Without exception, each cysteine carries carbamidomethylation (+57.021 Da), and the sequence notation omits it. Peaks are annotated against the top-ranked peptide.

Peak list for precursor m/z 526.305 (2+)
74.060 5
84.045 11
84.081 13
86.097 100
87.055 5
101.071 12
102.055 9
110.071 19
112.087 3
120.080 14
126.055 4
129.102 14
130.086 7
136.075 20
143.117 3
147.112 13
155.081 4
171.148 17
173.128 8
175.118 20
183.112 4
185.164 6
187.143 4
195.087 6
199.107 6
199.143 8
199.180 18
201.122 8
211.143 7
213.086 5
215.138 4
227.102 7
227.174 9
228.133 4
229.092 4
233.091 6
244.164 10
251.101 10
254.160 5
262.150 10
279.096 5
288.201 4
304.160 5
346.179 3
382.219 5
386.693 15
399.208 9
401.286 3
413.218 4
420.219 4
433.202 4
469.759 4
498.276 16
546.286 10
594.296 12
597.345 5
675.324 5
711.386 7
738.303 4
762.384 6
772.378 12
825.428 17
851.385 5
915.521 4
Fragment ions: 175.118 = y1+; 399.208 = y3+; 498.276 = y4+; 597.345 = y5+; 711.386 = y6+; 825.428 = y7+; 413.218 = y7++; 469.759 = y8++; 227.174 = b2+; 199.180 = a2+; 86.097 = immonium L/I; 87.055 = immonium N; 110.071 = immonium H; 112.087 = immonium R-NH3
Ranking:
#1 ILNNVVSHR (99%)
Modified residues: none
Calculated monoisotopic mass: 1050.5934 Da
Share of listed intensity explained: 39%
Protein match: calpain-2 (LOC115597148, A0A671YQ70)
Position in protein: 553-561
Species: Sparus aurata
Measured neutral mass: 1050.595 Da

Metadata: This one is from Sparus aurata. The digesting enzyme was trypsin. Analysis was carried out on Q Exactive.